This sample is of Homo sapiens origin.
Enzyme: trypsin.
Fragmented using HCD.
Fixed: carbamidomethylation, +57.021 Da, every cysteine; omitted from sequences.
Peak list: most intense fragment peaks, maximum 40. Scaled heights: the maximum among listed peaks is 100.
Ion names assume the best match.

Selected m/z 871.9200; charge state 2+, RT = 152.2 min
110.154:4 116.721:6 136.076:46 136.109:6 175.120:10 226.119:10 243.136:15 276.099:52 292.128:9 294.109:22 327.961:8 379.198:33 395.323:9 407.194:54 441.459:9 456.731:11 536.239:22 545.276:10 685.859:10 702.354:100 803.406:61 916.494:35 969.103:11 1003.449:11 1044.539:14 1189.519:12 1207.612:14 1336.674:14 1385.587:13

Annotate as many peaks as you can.
Imm-Y = 136.076, y1 = 175.120, int. IE = 243.136, b2-18 = 276.099, int. YQ = 292.128, b2 = 294.109, a3 = 379.198, b3 = 407.194, b4 = 536.239, y6 = 702.354, y7 = 803.406, y8 = 916.494, y9 = 1044.539, y10 = 1207.612, y11 = 1336.674

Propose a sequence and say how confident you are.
{"(carb)-SYIEYQLTPTNTNR": 0.99}

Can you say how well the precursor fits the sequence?
The error is -1.0 ppm relative to the theoretical m/z of 871.9208.

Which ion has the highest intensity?
m/z: 702.354 | Ion: y6 | Description: the last 6 residues (PTNTNR), charge 1+

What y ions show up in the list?
y1, y6, y7, y8, y9, y10 and y11.

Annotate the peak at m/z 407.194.
The signal at m/z 407.194 corresponds to b3, namely the first 3 residues (SYI), charge 1+.